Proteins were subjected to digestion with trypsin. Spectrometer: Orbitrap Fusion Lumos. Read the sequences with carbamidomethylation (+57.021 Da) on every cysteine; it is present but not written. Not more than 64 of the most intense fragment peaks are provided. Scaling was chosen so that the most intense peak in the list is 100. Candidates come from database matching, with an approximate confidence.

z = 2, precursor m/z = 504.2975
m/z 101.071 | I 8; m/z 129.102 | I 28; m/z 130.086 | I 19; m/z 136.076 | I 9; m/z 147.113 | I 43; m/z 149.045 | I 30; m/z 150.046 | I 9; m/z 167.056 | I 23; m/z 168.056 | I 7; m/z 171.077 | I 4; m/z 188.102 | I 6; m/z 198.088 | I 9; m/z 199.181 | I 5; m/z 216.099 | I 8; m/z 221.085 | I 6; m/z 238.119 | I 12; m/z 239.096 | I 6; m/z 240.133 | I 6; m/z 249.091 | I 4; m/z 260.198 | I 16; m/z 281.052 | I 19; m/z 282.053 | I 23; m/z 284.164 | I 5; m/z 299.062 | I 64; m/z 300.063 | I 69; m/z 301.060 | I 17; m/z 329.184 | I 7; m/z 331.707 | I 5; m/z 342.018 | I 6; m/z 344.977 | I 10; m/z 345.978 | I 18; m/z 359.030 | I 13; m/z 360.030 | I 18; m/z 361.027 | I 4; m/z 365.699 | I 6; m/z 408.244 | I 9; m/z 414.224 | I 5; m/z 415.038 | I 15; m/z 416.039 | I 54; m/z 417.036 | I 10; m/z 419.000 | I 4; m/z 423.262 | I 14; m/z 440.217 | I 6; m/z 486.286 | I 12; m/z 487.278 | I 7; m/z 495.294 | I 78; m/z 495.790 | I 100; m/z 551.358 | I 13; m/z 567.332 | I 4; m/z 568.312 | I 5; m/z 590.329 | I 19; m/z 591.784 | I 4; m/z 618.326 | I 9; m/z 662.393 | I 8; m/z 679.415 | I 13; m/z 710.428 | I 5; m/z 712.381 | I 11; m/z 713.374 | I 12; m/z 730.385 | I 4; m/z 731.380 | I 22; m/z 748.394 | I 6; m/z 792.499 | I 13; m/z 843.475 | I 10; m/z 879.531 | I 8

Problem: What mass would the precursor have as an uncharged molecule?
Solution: 1006.580 Da, where the mass equals 2 times (m/z − 1.00728).

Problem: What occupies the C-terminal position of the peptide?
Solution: K (lysine).

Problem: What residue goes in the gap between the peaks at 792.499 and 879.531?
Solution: gap=87.032; residue=serine (S); residue mass=87.032

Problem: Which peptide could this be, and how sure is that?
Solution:
1. QSIQKYIK, probability 99%

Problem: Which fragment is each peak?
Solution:
y1	147.11
y2	260.20
y3	423.26
y4	551.36
y5	679.42
y6	792.50
y7	879.53
b2	216.10
b3	329.18
b6	748.39
y1-H2O	129.10
y1-NH3	130.09
y5-NH3	662.39
b2-H2O	198.09
b4-NH3	440.22
b5-H2O	567.33
b5-NH3	568.31
b5-H2O^2	284.16
b6-H2O	730.39
b6-NH3	731.38
b6-H2O^2	365.70
b7-H2O	843.48
a1	101.07
a2	188.10
precursor-H2O^2	495.29
precursor-NH3^2	495.79
Imm-Y	136.08

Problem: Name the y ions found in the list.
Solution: y1, y2, y3, y4, y5, y6 and y7.